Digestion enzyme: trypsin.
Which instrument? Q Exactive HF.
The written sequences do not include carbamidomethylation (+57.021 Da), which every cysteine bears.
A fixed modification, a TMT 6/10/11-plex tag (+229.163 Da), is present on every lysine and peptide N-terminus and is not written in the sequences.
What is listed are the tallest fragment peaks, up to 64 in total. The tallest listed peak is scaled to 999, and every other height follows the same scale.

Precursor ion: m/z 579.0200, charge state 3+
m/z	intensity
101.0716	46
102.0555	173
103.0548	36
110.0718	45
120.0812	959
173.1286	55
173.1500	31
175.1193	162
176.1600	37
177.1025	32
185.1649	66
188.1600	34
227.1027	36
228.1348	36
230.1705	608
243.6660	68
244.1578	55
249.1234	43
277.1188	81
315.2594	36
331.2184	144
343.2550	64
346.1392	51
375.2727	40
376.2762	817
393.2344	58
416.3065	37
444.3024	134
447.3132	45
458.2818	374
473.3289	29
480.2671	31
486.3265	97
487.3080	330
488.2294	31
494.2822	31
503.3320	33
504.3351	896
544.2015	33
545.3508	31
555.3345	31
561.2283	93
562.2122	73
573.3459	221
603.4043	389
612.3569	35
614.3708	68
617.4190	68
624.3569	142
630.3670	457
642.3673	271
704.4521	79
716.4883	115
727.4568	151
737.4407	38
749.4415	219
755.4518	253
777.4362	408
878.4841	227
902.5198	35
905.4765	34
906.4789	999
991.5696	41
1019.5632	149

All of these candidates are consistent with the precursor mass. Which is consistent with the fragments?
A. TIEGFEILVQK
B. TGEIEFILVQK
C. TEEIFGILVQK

A: TIEGFEILVQK. The counts of b and y ions that match are 11 for A, 8 for B and 7 for C.

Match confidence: high
Identified fragments:
- imm Q, 101.0716
- imm E, 102.0555
- imm F, 120.0812
- internal VQ, 228.1348
- whole tag, 230.1705
- y(2)-NH3++, 244.1578
- internal FE-CO, 249.1234
- internal FE, 277.1188
- b(1), 331.2184
- y(1), 376.2762
- a(2), 416.3065
- b(2), 444.3024
- y(2)-H2O, 486.3265
- y(2)-NH3, 487.3080
- y(2), 504.3351
- a(3), 545.3508
- b(3)-H2O, 555.3345
- b(3), 573.3459
- y(3), 603.4043
- b(4)-H2O, 612.3569
- b(4), 630.3670
- y(4), 716.4883
- a(5), 749.4415
- b(5), 777.4362
- a(6), 878.4841
- b(6), 906.4789
- a(7), 991.5696
- b(7), 1019.5632
Further peaks fit a co-eluting peptide: LDPSIFESLQK (3+), giving b(2) 458.2818, y(3) 617.4190, b(4) 642.3673, y(4) 704.4521, b(5) 755.4518, b(6) 902.5198